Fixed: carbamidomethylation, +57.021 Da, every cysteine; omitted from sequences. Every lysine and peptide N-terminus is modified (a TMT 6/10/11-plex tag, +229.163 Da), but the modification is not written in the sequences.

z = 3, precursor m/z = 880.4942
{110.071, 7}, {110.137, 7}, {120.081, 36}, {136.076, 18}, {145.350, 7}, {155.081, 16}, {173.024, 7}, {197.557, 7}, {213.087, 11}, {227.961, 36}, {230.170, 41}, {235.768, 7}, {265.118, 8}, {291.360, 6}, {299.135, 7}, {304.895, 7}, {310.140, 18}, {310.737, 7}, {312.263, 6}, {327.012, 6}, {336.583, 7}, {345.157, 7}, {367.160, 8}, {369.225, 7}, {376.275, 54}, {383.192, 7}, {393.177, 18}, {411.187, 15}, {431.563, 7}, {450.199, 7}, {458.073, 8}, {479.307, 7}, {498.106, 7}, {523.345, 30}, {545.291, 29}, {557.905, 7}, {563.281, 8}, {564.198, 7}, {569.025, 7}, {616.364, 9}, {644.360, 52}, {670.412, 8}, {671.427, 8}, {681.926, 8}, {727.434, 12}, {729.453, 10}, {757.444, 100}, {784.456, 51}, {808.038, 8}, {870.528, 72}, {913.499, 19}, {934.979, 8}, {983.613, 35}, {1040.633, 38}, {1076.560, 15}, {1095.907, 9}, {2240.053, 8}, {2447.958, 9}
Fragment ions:
* 376.275 = y1
* 523.345 = y2
* 670.412 = y3
* 727.434 = y4
* 784.456 = y5
* 913.499 = y6
* 1076.560 = y7
* 545.291 = b2
* 644.360 = b3
* 757.444 = b4
* 870.528 = b5
* 983.613 = b6
* 1040.633 = b7
* 616.364 = a3
* 729.453 = a4
* 155.081 = int GP
* 213.087 = int PD
* 310.140 = int PPD
* 367.160 = int GPPD
* 411.187 = int PPDT
* 120.081 = imm(F)
* 136.076 = imm(Y)
* 230.170 = tag ion
Peptide call: WEVLIIGPPDTLYEGGFFK
Posterior probability: 0.90
Monoisotopic mass: 2638.4453 Da
Bonds covered: 13 of 18
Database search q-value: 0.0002
Protein: E2 ubiquitin-conjugating enzyme (BcDNA:RE63412, Q8SYG3)
Taxon: Drosophila melanogaster
Measured neutral mass: 2638.461 Da

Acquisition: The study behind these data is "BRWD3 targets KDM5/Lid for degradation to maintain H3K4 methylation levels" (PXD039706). The sample under study is from Drosophila melanogaster. Recorded for this sample: material: embryos; time: 18-24 h after egg laying; extract: anti-HA immunoprecipitation; mixed conditions: BRWD3-HA IP and Oregon-R control IP, 3 replicates each. The peptides come from proteins digested with trypsin. Acquired on Orbitrap Fusion with HCD.